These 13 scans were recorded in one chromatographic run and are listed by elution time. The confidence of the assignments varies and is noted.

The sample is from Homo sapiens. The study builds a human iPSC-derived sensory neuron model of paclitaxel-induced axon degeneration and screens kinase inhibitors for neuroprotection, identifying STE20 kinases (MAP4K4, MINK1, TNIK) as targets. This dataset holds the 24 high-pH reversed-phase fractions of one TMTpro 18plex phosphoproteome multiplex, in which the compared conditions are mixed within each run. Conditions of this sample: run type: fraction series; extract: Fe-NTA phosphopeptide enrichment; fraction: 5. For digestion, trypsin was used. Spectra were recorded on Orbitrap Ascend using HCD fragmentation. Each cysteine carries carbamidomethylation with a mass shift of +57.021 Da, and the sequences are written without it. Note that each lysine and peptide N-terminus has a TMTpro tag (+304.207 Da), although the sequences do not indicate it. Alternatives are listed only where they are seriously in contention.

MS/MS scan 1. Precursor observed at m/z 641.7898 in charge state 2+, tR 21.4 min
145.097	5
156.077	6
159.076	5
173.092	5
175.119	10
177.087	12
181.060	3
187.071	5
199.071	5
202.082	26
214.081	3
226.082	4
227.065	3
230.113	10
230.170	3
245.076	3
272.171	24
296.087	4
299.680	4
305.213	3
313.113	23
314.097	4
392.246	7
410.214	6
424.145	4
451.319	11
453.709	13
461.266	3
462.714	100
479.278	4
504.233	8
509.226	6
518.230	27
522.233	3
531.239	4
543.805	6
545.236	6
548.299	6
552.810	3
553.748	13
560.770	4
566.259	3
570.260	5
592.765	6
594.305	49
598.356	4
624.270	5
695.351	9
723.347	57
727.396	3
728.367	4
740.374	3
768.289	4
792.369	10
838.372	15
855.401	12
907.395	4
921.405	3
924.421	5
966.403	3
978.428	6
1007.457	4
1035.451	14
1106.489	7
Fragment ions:
y2: 177.087
b1: 392.246
b2: 479.278
b3: 594.305
b4: 723.347
b5: 838.372
b6: 907.395
b7: 1035.451
b8: 1106.489
y2-H2O: 159.076
y3-H2O: 230.113
b2-H2O: 461.266
a4: 695.351
a7: 1007.457
internal-EDS(-h2o)-H2O: 296.087
internal-DS(-h2o)Q: 313.113
internal-EDS(-h2o): 314.097
cleaved tag: 305.213
Call: SSDEDS(-h2o)QATG
Confidence in the match: fairly confident

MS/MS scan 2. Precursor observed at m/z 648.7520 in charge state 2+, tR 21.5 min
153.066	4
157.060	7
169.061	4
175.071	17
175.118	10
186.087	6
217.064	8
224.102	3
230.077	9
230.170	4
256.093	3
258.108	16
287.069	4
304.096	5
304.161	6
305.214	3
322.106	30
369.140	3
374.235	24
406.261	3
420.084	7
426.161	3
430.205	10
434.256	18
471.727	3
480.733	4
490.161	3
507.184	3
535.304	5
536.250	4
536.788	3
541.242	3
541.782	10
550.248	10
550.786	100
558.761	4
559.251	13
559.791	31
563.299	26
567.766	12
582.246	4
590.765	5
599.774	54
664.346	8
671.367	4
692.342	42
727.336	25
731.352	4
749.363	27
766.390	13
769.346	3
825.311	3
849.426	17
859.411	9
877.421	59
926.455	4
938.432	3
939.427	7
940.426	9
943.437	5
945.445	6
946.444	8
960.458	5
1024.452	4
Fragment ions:
y3: 420.084
b1: 434.256
b2: 563.299
b3: 692.342
b4: 749.363
b5: 877.421
b6: 1024.452
y2-H3PO4: 175.071
y3-H3PO4: 322.106
y5-H3PO4: 507.184
b4-H2O: 731.352
b5-H2O: 859.411
b6-CH4SO: 960.458
a1: 406.261
a2: 535.304
a3: 664.346
a5: 849.426
internal-GQ: 186.087
cleaved tag: 305.214
Call: EEEGQM(ox)SS(ph)
Confidence in the match: tentative
Close rivals: EEEGQM(ox)S(ph)S (tentative)
The doubt is over which residue is modified.

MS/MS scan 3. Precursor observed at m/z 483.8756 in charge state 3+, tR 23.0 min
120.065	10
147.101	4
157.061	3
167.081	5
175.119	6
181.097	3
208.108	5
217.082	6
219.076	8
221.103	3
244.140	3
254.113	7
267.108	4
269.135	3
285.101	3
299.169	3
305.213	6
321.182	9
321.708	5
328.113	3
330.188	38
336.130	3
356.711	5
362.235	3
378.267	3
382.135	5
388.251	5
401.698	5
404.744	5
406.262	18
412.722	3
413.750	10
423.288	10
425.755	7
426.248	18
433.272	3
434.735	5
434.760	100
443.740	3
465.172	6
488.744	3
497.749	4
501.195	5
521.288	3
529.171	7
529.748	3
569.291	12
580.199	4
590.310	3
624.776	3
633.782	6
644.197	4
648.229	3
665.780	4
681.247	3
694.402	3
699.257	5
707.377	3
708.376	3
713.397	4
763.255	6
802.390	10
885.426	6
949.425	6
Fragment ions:
y1: 120.065
y4: 501.195
y5: 648.229
y6: 763.255
y6++: 382.135
y8++: 465.172
b1: 406.262
b2: 521.288
b3: 590.310
b5: 802.390
b6: 949.425
b9++: 665.780
y2-H2O: 217.082
y6-CH4SO: 699.257
b6-CH4SO: 885.426
a1: 378.267
cleaved tag: 305.213
Call: TDS(-h2o)PDM(ox)HEDT
Confidence in the match: fairly confident

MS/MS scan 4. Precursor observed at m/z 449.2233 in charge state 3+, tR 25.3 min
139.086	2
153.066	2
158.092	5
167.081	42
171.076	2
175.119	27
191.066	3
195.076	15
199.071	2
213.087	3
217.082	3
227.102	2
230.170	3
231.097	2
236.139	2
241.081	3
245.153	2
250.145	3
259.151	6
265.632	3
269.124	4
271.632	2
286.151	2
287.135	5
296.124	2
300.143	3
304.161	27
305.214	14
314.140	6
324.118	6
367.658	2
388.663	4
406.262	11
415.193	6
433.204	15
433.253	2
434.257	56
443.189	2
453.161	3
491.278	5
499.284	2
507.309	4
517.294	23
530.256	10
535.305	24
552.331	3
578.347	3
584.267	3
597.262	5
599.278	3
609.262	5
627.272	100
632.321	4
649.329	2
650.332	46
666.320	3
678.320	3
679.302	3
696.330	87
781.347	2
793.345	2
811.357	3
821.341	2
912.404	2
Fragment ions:
y1: 175.119
y2: 304.161
y3: 433.204
y4: 530.256
y4++: 265.632
y5: 599.278
y5++: 300.143
y6: 696.330
y7: 811.357
y8: 912.404
b1: 434.257
b2: 535.305
b3: 650.332
y1-NH3: 158.092
y2-H2O: 286.151
y2-NH3: 287.135
y3-H2O: 415.193
y6-H2O: 678.320
y6-NH3: 679.302
y7-H2O: 793.345
b2-H2O: 517.294
b3-H2O: 632.321
a1: 406.262
a2: 507.309
internal-PS(-h2o)-CO: 139.086
internal-PS(-h2o): 167.081
internal-TD-H2O: 199.071
internal-DP: 213.087
internal-TD: 217.082
internal-PE: 227.102
internal-S(-h2o)PE: 296.124
cleaved tag: 305.214
Call: ETDPS(-h2o)PEER
Confidence in the match: fairly confident

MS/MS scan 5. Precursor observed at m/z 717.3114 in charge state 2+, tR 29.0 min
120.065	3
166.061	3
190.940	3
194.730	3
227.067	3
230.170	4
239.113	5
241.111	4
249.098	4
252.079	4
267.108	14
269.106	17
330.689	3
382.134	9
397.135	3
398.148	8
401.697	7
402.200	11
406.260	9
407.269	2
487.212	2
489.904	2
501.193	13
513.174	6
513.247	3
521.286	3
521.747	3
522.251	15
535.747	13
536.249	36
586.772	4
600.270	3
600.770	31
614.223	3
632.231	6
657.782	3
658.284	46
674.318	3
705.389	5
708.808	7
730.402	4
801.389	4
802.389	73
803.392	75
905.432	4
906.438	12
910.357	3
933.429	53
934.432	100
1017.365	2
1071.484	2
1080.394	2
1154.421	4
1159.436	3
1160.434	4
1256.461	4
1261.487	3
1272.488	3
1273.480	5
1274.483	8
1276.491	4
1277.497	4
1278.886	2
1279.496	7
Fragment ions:
y1: 120.065
y4: 501.193
y5: 632.231
b1: 406.260
b2: 521.286
b5: 802.389
b6: 933.429
b7++: 535.747
b8++: 600.270
b9++: 657.782
y5-H2O: 614.223
a6: 905.432
internal-HED: 382.134
internal-DS(-h2o)PD: 397.135
internal-MHE: 398.148
internal-DMHE: 513.174
b5 13C: 803.392
Call: TDS(-h2o)PDMHEDT
Confidence in the match: fairly confident

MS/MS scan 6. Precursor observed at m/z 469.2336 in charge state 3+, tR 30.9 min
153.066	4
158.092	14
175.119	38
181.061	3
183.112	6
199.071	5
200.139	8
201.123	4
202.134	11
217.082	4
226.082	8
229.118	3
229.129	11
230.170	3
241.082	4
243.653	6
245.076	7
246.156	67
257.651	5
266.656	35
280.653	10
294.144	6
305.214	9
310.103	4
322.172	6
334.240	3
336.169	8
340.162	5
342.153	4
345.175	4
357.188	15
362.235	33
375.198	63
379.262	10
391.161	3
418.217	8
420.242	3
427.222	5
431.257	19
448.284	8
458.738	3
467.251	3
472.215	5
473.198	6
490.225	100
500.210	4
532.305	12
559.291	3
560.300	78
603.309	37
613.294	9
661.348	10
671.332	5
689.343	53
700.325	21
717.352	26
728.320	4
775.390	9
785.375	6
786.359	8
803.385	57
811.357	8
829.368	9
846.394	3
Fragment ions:
y1: 175.119
y2: 246.156
y3: 375.198
y4: 490.225
y5: 603.309
y6: 717.352
y7: 846.394
b1: 362.235
b2: 431.257
b3: 560.300
b4: 689.343
b5: 803.385
y1-NH3: 158.092
y2-NH3: 229.129
y3-H2O: 357.188
y4-H2O: 472.215
y4-NH3: 473.198
y6-NH3: 700.325
y7-NH3: 829.368
b4-H2O: 671.332
b5-H2O: 785.375
b5-NH3: 786.359
a1: 334.240
a3: 532.305
a4: 661.348
a5: 775.390
internal-S(-h2o)E-H2O: 181.061
internal-S(-h2o)E: 199.071
internal-LD-CO: 201.123
internal-DE-CO: 217.082
internal-LD: 229.118
internal-DE: 245.076
cleaved tag: 305.214
Call: GS(-h2o)EENLDEAR
Confidence in the match: fairly confident

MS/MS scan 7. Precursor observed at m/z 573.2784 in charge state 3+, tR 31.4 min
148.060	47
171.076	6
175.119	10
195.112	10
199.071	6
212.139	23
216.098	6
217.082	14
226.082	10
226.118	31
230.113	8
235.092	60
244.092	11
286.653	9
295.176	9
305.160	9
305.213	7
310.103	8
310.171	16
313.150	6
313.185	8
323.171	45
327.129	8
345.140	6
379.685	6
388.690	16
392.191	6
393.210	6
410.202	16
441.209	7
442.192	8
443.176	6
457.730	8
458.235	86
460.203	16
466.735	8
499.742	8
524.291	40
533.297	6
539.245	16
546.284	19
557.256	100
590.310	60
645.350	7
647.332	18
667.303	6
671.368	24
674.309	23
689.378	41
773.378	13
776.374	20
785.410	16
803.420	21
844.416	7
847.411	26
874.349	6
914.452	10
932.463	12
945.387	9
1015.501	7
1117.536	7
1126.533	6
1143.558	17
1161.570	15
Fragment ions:
y1: 148.060
y2: 235.092
y4: 460.203
y5: 557.256
b3: 590.310
b4: 689.378
b5: 803.420
b6: 932.463
b8: 1161.570
y2-H2O: 217.082
y3-H2O: 345.140
y4-H2O: 442.192
y4-NH3: 443.176
y5-H2O: 539.245
y6-H2O: 667.303
b4-H2O: 671.368
b5-H2O: 785.410
b6-H2O: 914.452
b7-H2O: 1015.501
b8-H2O: 1143.558
internal-PP: 195.112
internal-QS: 216.098
internal-NE-H2O: 226.082
internal-QP: 226.118
internal-TQ: 230.113
internal-NE: 244.092
internal-PQS: 313.150
internal-QPP: 323.171
internal-PPQS: 410.202
cleaved tag: 305.213
Call: TS(-h2o)DVNETQPPQSE
Confidence in the match: tentative
Close rivals: T(-h2o)SDVNETQPPQSE (doubtful)
The doubt is over which residue is modified.

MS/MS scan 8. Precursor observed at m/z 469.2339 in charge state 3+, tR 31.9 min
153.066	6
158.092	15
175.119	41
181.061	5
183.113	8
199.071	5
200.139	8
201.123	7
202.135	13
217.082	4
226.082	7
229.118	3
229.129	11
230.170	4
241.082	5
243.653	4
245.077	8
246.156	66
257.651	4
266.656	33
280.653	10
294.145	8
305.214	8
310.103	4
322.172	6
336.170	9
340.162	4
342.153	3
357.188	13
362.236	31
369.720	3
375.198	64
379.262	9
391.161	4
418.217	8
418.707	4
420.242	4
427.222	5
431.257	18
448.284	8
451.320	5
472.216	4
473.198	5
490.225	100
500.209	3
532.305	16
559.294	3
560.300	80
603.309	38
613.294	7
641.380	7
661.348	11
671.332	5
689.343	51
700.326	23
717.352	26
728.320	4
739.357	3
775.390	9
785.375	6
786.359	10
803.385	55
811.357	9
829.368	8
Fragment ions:
y1: 175.119
y2: 246.156
y3: 375.198
y4: 490.225
y5: 603.309
y6: 717.352
b1: 362.236
b2: 431.257
b3: 560.300
b4: 689.343
b5: 803.385
y1-NH3: 158.092
y2-NH3: 229.129
y3-H2O: 357.188
y4-H2O: 472.216
y4-NH3: 473.198
y6-NH3: 700.326
y7-NH3: 829.368
b4-H2O: 671.332
b5-H2O: 785.375
b5-NH3: 786.359
a3: 532.305
a4: 661.348
a5: 775.390
internal-S(-h2o)E-H2O: 181.061
internal-S(-h2o)E: 199.071
internal-LD-CO: 201.123
internal-DE-CO: 217.082
internal-LD: 229.118
internal-DE: 245.077
cleaved tag: 305.214
Call: GS(-h2o)EENLDEAR
Confidence in the match: fairly confident

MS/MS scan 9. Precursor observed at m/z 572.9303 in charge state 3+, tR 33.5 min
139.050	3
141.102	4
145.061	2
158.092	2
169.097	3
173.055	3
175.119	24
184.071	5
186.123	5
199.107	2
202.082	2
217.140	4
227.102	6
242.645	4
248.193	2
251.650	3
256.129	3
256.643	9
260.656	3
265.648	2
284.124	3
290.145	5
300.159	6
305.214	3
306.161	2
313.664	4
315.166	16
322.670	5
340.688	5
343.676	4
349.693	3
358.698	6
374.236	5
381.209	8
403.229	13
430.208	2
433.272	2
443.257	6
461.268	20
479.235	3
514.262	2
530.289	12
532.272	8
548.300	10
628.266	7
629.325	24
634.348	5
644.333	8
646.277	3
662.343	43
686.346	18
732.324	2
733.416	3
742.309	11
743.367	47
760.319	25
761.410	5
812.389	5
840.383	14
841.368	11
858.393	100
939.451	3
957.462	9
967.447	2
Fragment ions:
y1: 175.119
y2: 290.145
y3: 403.229
y4: 532.272
y5: 629.325
y5++: 315.166
y6: 686.346
y6++: 343.676
y7: 743.367
y8: 858.393
y9: 957.462
y9++: 479.235
b3: 646.277
b4: 760.319
y1-NH3: 158.092
y4-H2O: 514.262
y5-H2O++: 306.161
y8-H2O: 840.383
y9-H2O: 939.451
b2-H3PO4: 461.268
b3-H3PO4: 548.300
b3-H2O: 628.266
b4-H3PO4: 662.343
b4-H2O: 742.309
b5-H3PO4: 761.410
b5-H2O: 841.368
a4: 732.324
internal-N(deam)G-CO: 145.061
internal-N(deam)G: 173.055
internal-SN-H2O: 184.071
internal-PE-CO: 199.107
internal-SN: 202.082
internal-PE: 227.102
internal-GPE: 284.124
cleaved tag: 305.214
Call: S(ph)SSNVN(deam)GGPELDR
Confidence in the match: fairly confident

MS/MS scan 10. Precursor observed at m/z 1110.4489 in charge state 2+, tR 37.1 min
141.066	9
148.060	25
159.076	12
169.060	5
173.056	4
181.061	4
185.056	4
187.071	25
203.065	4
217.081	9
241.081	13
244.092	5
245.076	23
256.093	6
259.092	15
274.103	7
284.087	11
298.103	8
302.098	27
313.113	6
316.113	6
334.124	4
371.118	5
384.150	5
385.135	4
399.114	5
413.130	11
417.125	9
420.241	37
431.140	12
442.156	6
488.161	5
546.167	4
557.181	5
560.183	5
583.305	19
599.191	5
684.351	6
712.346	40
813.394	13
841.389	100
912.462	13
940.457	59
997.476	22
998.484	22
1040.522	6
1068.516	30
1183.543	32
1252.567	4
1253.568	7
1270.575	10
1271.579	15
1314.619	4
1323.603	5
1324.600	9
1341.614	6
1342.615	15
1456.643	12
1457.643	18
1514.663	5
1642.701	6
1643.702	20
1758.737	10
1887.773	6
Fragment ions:
y1: 148.060
y3: 334.124
b1: 420.241
b2: 583.305
b3: 712.346
b4: 841.389
b5: 940.457
b6: 997.476
b7: 1068.516
b8: 1183.543
b9: 1270.575
b10: 1341.614
b11: 1456.643
b13: 1642.701
y2-H2O: 259.092
y3-H2O: 316.113
y5-H2O: 560.183
b9-H2O: 1252.567
b10-H2O: 1323.603
a3: 684.351
a4: 813.394
a5: 912.462
a7: 1040.522
internal-SA-H2O: 141.066
internal-SA: 159.076
internal-DG: 173.056
internal-DS-H2O: 185.056
internal-AD: 187.071
internal-DS: 203.065
internal-ED-CO: 217.081
internal-GAD: 244.092
internal-ED: 245.076
internal-ADS-H2O: 256.093
internal-ADS: 274.103
internal-DGE-H2O: 284.087
internal-DGE: 302.098
internal-DGED: 417.125
internal-GEDE: 431.140
b6 13C: 998.484
b9 13C: 1271.579
b11 13C: 1457.643
Call: DYEEVGADSADGEDEGEE
Confidence in the match: confident

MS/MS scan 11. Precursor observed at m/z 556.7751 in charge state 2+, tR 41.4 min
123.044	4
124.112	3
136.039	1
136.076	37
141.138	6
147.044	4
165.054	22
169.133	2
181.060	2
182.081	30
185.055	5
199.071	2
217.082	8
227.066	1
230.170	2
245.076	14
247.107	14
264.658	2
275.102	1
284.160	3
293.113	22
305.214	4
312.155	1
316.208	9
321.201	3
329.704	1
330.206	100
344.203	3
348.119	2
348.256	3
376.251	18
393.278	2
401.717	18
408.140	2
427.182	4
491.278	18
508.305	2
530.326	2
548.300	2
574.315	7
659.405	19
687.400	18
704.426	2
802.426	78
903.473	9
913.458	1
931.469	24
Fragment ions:
y1: 182.081
b1: 376.251
b2: 491.278
b3: 574.315
b4: 687.400
b5: 802.426
b6: 931.469
y2-H2O: 293.113
y3-H2O: 408.140
b6-H2O: 913.458
a1: 348.256
a4: 659.405
a6: 903.473
internal-DT(-h2o)-H2O: 181.060
internal-DT(-h2o): 199.071
internal-DE-CO: 217.082
internal-DE-H2O: 227.066
internal-DE: 245.076
internal-DT(-h2o)L: 312.155
internal-DT(-h2o)LD: 427.182
imm. Y: 136.076
cleaved tag: 305.214
Call: ADT(-h2o)LDEY
Confidence in the match: fairly confident

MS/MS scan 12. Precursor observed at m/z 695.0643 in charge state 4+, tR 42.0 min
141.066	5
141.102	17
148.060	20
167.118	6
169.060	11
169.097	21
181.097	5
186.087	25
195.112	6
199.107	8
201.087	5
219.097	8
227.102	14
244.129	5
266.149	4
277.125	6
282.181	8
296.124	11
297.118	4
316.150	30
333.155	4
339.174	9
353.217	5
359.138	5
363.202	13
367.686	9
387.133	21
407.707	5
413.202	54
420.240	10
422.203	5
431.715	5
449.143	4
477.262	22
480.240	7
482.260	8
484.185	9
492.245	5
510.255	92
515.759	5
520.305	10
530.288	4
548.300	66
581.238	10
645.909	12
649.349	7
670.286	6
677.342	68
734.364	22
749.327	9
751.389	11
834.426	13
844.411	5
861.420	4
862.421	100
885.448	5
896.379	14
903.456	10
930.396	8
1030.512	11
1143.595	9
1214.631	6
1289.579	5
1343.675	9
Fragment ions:
y1: 148.060
y2: 219.097
y3: 316.150
y4: 413.202
y5: 510.255
y6: 670.286
y8: 896.379
b1: 420.240
b2: 477.262
b3: 548.300
b4: 677.342
b5: 734.364
b6: 862.421
b8: 1030.512
b9: 1143.595
b10: 1214.631
b11: 1343.675
y2-H2O: 201.087
y5-H2O: 492.245
b3-H2O: 530.288
b6-H2O: 844.411
a3: 520.305
a4: 649.349
a6: 834.426
internal-PA-CO: 141.102
internal-PP-CO: 167.118
internal-PA: 169.097
internal-PT-H2O: 181.097
internal-GQ: 186.087
internal-PP: 195.112
internal-PT: 199.107
internal-PE: 227.102
internal-PPA: 266.149
internal-PAL: 282.181
internal-PALA: 353.217
internal-PPPA: 363.202
internal-PEC: 387.133
internal-PALAE: 482.260
internal-PECP: 484.185
internal-PECPP: 581.238
Call: DGAEGQPALAETS(ph)PTAPECPPPAE via the M+1 peak
Confidence in the match: leaning
Close rivals: DGAEGQPALAETSPT(ph)APECPPPAE via the M+1 peak (doubtful); DGAEGQPALAET(ph)SPTAPECPPPAE via the M+1 peak (doubtful)
The doubt is over which residue is modified.

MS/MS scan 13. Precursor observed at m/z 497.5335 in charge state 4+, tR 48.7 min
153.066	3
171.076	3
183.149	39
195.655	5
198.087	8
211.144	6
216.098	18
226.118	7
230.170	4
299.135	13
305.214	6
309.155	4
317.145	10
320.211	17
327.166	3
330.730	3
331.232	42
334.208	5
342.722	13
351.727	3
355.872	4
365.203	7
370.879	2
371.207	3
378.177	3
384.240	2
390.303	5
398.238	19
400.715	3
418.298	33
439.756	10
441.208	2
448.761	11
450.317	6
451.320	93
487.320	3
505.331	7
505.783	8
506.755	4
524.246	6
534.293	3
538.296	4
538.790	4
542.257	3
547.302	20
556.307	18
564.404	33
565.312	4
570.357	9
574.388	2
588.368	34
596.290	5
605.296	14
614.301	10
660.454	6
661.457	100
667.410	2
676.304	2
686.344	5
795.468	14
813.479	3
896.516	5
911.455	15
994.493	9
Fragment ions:
y1: 451.320
y2: 564.404
y3: 661.457
y3++: 331.232
b1: 418.298
b2: 505.331
b3: 686.344
b5: 911.455
b2-H2O: 487.320
b3-H3PO4: 588.368
b5-H3PO4: 813.479
b6-H2O: 994.493
a1: 390.303
internal-PI-CO: 183.149
internal-TN-H2O: 198.087
internal-PI: 211.144
internal-TN: 216.098
internal-PQ: 226.118
internal-TNT-H2O: 299.135
internal-PQT-H2O: 309.155
internal-TNT: 317.145
internal-PQT: 327.166
internal-PQTN: 441.208
internal-PQTNT: 542.257
cleaved tag: 305.214
Call: IST(ph)PQTNTVPIK
Confidence in the match: confident